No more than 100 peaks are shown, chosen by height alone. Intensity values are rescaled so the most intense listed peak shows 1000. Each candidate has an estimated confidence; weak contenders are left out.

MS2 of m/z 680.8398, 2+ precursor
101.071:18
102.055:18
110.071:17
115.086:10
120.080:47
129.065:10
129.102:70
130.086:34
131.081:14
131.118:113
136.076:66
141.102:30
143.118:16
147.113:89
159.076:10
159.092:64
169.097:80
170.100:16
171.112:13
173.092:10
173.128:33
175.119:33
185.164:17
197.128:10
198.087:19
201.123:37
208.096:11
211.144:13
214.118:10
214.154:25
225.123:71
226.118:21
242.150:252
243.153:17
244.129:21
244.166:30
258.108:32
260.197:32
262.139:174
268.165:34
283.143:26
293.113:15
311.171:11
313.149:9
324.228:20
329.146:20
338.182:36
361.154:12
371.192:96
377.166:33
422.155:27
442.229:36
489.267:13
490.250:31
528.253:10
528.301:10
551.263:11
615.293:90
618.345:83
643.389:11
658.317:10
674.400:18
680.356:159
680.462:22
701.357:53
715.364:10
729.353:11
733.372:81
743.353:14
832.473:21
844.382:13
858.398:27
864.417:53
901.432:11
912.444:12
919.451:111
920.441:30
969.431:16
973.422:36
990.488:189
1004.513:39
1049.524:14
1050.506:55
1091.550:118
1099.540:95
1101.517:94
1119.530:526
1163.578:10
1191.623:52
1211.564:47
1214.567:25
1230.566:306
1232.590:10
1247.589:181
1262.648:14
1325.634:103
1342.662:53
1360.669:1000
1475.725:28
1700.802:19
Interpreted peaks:
| m/z | ion |
|---|---|
| 147.11 | y(1)+ +K |
| 262.14 | y(2)+ +D |
| 377.17 | y(3)+ +D |
| 490.25 | y(4)+ +L |
| 618.35 | y(5)+ +K |
| 733.37 | y(6)+ +D |
| 919.45 | y(7)+ +W |
| 990.49 | y(8)+ +A |
| 1119.53 | y(9)+ +E |
| 1247.59 | y(10)+ +Q |
| 242.15 | b(2)+ +IQ |
| 371.19 | b(3)+ +E |
| 442.23 | b(4)+ +A |
| 1099.54 | b(9)+ |
| 1214.57 | b(10)+ +D |
| 129.10 | y(1)-H2O+ |
| 130.09 | y(1)-NH3+ |
| 244.13 | y(2)-H2O+ |
| 715.36 | y(6)-H2O+ |
| 901.43 | y(7)-H2O+ |
| 1101.52 | y(9)-H2O+ |
| 551.26 | y(9)-H2O++ |
| 1230.57 | y(10)-NH3+ |
| 615.29 | y(10)-H2O++ |
| 225.12 | b(2)-NH3+ |
| 214.15 | a(2)+ |
| 1360.67 | p+ |
| 258.11 | internal QE |
| 329.15 | internal QEA |
| 101.07 | Q immonium |
| 102.06 | E immonium |
| 159.09 | W immonium |
| 243.15 | b(2)+ 13C |
Likeliest peptide: IQEAWDKLDDK
Match confidence: confident
Lower-ranked matches: n/a
Modifications: none
Precursor mass error: -1.5 ppm
Bonds covered: 10 of 10
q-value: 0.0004

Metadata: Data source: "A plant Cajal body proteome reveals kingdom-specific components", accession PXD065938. The analysed material came from Nicotiana benthamiana. Recorded for this sample: material: leaf nuclear fractions and isolated Cajal bodies; extract: fluorescence-activated sorted nuclei and particles, crosslink reversed; method: label-free, Orbitrap Exploris 480, top20 HCD; pooled peak list. Proteins were proteolysed with trypsin. Processing: isotope clusters collapsed and converted to charge 1; other peaks left as measured.